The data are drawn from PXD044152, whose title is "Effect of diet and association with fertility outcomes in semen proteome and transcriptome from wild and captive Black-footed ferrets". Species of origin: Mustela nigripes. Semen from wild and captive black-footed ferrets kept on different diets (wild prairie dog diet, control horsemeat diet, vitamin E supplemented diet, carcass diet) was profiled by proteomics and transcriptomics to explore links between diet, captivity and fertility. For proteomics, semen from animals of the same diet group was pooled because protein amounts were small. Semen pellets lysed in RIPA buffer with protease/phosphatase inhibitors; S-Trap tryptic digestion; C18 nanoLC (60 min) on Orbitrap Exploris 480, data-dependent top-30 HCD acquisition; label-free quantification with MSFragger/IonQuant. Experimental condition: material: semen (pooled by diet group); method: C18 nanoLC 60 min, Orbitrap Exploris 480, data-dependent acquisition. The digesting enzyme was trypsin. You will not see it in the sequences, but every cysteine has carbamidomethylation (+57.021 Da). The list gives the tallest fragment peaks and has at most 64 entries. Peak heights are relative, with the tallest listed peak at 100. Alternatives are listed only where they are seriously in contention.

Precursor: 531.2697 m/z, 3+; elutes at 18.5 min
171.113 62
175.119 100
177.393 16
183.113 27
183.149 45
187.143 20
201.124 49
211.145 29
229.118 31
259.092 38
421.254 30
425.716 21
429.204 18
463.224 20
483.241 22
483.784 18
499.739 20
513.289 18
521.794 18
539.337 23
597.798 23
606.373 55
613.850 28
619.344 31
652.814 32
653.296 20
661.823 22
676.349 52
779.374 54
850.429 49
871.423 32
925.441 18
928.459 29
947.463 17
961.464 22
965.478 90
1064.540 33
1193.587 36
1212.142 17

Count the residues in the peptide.
It contains 14 residues.

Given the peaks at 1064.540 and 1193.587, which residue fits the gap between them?
The observed gap, 129.047, agrees with the residue mass of glutamate (E), 129.043.

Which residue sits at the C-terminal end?
It is arginine (R).

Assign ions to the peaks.
175.119 y1; 421.254 y3; 606.373 y5; 850.429 y7; 425.716 y7++; 965.478 y8; 483.241 y8++; 1064.540 y9; 1193.587 y10; 661.823 y11++; 171.113 b2; 947.463 y8-H2O; 652.814 y11-H2O++; 653.296 y11-NH3++; 201.124 internal VE-CO; 229.118 internal VE; 259.092 internal EE

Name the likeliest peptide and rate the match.
VAVEEVDEDGKFVR, 99%

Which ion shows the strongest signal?
m/z: 175.119 | Ion: y1 | Description: the last residue (R), charge 1+